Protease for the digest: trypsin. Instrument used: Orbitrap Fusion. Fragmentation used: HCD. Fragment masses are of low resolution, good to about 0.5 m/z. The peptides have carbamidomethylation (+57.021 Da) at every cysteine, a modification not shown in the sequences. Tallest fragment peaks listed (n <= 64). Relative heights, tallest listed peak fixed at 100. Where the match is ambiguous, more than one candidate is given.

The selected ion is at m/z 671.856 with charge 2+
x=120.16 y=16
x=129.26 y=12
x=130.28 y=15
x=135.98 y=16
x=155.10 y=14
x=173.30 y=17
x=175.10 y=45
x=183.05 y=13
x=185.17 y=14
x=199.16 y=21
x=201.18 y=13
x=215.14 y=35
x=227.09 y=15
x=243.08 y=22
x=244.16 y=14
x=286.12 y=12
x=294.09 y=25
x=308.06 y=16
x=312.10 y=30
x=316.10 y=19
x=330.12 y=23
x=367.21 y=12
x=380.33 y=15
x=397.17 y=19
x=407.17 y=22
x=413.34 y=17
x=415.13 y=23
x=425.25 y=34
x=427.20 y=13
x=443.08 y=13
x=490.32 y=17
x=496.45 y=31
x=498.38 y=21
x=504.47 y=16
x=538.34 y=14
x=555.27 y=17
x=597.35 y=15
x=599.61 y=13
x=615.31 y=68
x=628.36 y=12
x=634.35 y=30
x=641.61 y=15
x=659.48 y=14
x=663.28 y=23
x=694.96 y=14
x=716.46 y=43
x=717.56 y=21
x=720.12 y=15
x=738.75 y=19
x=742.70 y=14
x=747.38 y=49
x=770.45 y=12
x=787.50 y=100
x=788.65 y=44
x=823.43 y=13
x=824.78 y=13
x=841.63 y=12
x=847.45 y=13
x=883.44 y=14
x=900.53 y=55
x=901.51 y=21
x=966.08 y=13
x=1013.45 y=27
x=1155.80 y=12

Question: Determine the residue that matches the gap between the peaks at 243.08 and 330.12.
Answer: The observed gap, 87.04, agrees with the residue mass of serine (S), 87.03.

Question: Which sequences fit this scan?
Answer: ELSIIATPPMDR
Assignment confidence: confident

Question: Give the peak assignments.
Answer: y1 at 175.10, a2 at 215.14, b2 at 243.08, b3-H2O at 312.10, b3 at 330.12, a4 at 415.13, b4-H2O at 425.25, b4 at 443.08, b5-H2O at 538.34, y5-H2O at 597.35, y5 at 615.31, y6 at 716.46, y6 iso1 at 717.56, y7 at 787.50, y7 iso1 at 788.65, y8-NH3 at 883.44, y8 at 900.53, y8 iso1 at 901.51, y9 at 1013.45

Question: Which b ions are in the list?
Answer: b2, b3 and b4.